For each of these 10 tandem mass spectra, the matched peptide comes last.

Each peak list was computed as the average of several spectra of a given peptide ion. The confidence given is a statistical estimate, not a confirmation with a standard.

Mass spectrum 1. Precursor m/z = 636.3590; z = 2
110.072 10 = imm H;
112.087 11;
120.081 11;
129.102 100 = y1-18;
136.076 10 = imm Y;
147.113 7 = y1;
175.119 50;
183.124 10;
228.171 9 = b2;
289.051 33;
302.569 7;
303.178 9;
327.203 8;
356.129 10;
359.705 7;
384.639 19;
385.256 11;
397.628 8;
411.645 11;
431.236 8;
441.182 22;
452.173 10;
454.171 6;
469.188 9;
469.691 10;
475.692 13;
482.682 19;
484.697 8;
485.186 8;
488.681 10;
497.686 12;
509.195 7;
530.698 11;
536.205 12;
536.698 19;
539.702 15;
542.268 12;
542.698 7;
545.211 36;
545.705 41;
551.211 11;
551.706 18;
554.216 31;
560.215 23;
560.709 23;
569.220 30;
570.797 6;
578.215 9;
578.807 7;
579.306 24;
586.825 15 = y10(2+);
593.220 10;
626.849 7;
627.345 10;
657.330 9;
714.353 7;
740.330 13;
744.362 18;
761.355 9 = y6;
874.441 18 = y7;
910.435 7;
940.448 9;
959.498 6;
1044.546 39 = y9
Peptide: VKGILEQYGHK [0.90]
Calculated monoisotopic mass: 1270.7034 Da; Cleavages seen: 5 of 10; Source protein: Pyruvate formate-lyase 1-activating enzyme (pflA, P0A9N4); Protein's organism: Escherichia coli

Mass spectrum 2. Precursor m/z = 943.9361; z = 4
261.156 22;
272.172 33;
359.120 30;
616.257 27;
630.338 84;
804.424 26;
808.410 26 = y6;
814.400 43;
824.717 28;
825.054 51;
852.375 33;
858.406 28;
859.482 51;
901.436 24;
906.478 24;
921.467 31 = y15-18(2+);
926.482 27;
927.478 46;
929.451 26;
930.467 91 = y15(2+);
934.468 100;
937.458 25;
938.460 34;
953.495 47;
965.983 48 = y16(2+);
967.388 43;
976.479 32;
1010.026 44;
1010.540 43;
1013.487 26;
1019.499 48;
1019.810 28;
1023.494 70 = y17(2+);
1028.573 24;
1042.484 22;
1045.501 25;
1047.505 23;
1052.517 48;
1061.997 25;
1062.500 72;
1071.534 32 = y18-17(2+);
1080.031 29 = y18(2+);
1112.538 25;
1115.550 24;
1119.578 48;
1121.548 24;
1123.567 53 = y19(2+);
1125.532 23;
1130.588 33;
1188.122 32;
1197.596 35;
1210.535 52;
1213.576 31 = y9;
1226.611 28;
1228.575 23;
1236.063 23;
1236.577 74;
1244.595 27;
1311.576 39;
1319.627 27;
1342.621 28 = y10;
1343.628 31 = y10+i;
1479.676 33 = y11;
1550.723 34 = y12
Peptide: VMAADYEN[+0.9840]QLDEFSLDAPIVAHENYQWANYVR [0.90]
Calculated monoisotopic mass: 3771.7151 Da; Cleavages seen: 10 of 31; Source protein: Galactokinase (galK, P0A6T3); Protein's organism: Escherichia coli

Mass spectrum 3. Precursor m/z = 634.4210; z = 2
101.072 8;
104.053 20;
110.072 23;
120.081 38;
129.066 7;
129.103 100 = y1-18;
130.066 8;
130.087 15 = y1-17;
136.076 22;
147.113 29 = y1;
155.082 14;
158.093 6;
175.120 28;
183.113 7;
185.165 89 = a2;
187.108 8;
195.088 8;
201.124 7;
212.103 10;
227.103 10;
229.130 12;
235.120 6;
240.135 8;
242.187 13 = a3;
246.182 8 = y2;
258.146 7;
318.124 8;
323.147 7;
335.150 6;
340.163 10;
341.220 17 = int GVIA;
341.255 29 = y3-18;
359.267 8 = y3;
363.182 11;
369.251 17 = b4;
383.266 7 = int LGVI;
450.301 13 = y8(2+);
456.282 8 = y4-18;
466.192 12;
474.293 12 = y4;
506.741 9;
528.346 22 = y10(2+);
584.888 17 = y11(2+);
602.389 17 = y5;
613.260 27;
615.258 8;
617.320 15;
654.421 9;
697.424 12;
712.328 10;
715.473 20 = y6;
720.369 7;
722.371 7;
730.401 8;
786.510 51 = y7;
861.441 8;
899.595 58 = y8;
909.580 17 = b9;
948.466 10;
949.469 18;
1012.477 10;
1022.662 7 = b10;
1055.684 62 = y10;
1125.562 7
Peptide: VLGVIALKDIVK [0.99]
Calculated monoisotopic mass: 1266.8275 Da; Cleavages seen: 10 of 11; Source protein: Potassium-transporting ATPase ATP-binding subunit (kdpB, P03960); Protein's organism: Escherichia coli

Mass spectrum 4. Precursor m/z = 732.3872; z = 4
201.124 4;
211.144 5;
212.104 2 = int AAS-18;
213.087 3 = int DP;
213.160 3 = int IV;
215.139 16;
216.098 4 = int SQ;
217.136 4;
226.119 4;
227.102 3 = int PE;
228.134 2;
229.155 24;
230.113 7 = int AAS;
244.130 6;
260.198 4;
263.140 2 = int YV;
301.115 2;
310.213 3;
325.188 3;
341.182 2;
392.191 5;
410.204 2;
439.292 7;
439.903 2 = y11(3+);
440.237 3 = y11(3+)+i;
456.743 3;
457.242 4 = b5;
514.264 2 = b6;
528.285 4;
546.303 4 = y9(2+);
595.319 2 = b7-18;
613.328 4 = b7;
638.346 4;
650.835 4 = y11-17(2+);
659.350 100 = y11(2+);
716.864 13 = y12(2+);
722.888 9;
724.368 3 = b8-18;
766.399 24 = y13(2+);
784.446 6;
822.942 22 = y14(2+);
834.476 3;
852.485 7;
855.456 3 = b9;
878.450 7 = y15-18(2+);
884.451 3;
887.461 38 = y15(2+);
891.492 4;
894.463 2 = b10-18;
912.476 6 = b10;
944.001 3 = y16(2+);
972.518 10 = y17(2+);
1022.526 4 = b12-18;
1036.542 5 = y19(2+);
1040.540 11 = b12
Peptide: VAASQGVELGAGIEIVDPEVVRENYVGR [0.90]
Calculated monoisotopic mass: 2925.5196 Da; Cleavages seen: 13 of 27

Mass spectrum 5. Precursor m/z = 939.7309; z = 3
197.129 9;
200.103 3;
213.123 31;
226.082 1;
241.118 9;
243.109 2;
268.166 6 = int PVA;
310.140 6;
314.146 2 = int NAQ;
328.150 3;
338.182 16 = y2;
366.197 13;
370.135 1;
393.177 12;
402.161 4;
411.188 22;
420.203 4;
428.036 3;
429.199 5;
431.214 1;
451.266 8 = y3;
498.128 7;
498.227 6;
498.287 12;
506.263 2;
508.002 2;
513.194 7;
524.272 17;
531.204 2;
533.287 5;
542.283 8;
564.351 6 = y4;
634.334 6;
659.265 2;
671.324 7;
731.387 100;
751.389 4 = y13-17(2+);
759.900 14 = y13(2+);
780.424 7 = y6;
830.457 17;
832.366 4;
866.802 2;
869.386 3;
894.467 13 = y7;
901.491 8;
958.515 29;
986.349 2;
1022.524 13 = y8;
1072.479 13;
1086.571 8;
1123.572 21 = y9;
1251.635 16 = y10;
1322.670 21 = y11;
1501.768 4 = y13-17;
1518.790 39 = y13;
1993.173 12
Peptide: VS[+79.9663]T[+79.9663]LES[+79.9663]ENAQPVAQTQNSELIYR [0.90]
Calculated monoisotopic mass: 2816.1708 Da; Cleavages seen: 10 of 22; Source protein: Xanthine permease XanP (xanP, P0AGM9); Protein's organism: Escherichia coli

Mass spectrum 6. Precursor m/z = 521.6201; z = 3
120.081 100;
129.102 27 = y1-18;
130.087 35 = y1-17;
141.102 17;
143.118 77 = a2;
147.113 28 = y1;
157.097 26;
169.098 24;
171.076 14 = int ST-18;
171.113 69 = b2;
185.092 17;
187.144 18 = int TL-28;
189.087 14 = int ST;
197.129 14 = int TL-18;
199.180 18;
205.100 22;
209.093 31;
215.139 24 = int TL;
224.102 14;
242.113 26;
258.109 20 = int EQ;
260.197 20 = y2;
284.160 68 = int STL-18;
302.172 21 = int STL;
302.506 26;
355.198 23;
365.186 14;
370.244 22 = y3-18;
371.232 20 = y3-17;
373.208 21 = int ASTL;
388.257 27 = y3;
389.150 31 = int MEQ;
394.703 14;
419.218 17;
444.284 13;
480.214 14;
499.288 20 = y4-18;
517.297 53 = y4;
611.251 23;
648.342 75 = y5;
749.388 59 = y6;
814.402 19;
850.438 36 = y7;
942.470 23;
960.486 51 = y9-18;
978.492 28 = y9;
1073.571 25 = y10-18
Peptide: VASTLLGATTMEQLK [0.99]
Calculated monoisotopic mass: 1561.8385 Da; Cleavages seen: 9 of 14

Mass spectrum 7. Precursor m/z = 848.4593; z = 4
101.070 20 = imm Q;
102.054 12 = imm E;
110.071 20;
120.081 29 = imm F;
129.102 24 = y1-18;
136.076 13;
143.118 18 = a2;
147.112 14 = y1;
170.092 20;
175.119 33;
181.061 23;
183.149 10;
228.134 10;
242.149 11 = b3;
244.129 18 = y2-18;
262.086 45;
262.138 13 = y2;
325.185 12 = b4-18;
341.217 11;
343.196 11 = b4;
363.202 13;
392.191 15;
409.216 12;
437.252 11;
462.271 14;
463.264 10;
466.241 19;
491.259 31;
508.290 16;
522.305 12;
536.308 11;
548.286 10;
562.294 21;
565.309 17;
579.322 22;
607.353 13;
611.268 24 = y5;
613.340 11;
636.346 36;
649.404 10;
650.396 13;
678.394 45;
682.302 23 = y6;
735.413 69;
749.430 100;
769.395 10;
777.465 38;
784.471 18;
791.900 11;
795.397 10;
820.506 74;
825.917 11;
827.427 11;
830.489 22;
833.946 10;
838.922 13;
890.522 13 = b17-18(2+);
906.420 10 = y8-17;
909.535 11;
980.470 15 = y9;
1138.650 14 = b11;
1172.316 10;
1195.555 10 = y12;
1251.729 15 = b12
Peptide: VAATPKTVEQLLKLGFTVAVESGAGQLASFDDK [0.90]
Calculated monoisotopic mass: 3389.8082 Da; Cleavages seen: 10 of 32; Source protein: NAD(P) transhydrogenase subunit alpha (pntA, P07001); Protein's organism: Escherichia coli

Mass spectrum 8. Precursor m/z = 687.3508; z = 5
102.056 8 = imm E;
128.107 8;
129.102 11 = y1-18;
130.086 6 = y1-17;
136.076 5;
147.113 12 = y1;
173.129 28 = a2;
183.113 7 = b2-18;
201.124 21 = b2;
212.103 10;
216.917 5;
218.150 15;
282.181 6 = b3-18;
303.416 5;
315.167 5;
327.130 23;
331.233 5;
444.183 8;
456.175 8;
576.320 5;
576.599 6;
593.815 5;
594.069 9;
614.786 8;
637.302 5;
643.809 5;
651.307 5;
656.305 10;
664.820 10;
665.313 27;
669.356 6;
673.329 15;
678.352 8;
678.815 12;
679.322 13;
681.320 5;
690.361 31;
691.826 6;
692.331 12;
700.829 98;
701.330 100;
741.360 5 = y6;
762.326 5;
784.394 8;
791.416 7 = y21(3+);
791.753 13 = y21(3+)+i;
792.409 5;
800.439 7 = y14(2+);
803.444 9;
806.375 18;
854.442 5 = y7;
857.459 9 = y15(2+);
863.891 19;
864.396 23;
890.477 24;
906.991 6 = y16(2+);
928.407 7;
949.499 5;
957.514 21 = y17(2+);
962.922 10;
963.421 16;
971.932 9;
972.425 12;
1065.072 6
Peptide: VTVTDKQC[+57.0215]EPM[+15.9949]TITVNAGKTQFIIQNHSQK [0.90]
Calculated monoisotopic mass: 3431.7177 Da; Cleavages seen: 9 of 29; Source protein: Iron uptake system component EfeO (efeO, P0AB24); Protein's organism: Escherichia coli

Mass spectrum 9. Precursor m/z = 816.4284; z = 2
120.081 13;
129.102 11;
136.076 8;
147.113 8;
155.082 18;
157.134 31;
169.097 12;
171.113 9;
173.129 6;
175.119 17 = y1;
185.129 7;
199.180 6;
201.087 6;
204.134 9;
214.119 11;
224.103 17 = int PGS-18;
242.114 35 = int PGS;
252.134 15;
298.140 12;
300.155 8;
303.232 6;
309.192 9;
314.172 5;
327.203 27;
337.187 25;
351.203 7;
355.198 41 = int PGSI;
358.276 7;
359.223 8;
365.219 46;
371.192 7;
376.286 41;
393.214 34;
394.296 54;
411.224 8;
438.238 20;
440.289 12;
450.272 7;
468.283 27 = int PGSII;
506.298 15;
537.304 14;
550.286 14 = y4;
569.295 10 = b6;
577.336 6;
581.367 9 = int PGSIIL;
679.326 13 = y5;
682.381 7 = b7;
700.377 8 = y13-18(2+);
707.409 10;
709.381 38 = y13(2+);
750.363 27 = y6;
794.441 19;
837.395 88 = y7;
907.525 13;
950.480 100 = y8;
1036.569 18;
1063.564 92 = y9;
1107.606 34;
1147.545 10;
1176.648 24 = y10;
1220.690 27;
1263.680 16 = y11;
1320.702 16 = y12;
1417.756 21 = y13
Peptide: VN[+0.9840]PGSIILSAEMMLR [0.99]
Calculated monoisotopic mass: 1630.8423 Da; Cleavages seen: 11 of 14; Source protein: Isocitrate dehydrogenase [NADP] (icd, P08200); Protein's organism: Escherichia coli

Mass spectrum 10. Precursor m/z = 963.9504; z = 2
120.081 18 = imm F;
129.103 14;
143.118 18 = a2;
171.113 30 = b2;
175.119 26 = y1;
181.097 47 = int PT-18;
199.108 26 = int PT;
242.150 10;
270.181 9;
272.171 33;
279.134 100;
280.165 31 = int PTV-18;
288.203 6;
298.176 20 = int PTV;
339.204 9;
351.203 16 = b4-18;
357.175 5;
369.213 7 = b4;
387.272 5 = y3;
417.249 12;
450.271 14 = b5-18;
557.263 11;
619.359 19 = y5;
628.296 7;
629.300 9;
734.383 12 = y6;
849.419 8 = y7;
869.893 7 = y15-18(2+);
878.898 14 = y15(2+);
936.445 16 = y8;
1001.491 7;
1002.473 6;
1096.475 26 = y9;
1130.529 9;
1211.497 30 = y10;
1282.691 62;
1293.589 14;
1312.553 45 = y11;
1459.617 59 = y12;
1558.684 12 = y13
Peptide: VAPTVFTDC[+57.0215]SDDMTIVR [0.99]
Calculated monoisotopic mass: 1925.8863 Da; Cleavages seen: 12 of 16; Source protein: Betaine aldehyde dehydrogenase (betB, P17445); Protein's organism: Escherichia coli

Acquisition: The sample comes from Escherichia coli. Fragmentation was carried out by HCD.